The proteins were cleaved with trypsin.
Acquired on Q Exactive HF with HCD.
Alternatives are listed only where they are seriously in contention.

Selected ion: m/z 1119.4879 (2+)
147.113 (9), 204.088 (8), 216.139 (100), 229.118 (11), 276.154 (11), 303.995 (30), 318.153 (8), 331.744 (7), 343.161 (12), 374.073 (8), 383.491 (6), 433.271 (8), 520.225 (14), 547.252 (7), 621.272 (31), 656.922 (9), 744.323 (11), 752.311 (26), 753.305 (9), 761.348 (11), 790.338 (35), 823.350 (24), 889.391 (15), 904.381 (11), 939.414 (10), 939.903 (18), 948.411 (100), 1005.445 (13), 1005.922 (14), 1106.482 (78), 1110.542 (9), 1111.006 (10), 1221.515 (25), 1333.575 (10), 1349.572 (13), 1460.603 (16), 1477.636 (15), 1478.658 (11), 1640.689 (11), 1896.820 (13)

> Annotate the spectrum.
147.11 = y1 +K; 276.15 = y2 +E; 520.23 = y4 +DE; 621.27 = y5 +T; 752.31 = y6 +M; 823.35 = y7 +A; 1106.48 = y9 +PW; 1221.52 = y10 +D; 1349.57 = y11 +Q; 1477.64 = y12 +Q; 1640.69 = y13 +Y; 948.41 = y16++ +PGT; 1005.45 = y17++ +N; 229.12 = b2 +VE; 343.16 = b3 +N; 761.35 = b7; 1460.60 = y12-NH3; 939.41 = y16-H2O++; 939.90 = y16-NH3++; 744.32 = b7-NH3; 547.25 = internal PGTYQ

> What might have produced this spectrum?
VENPGTYQQDPWAMTDEEK
Probability correct: 99%

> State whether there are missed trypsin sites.
Zero.

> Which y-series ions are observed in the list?
y1, y2, y4, y5, y6, y7, y9, y10, y11, y12, y13, y16 and y17.

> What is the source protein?
AH receptor-interacting protein (AIP, Q7YRC1), residues 157 to 175.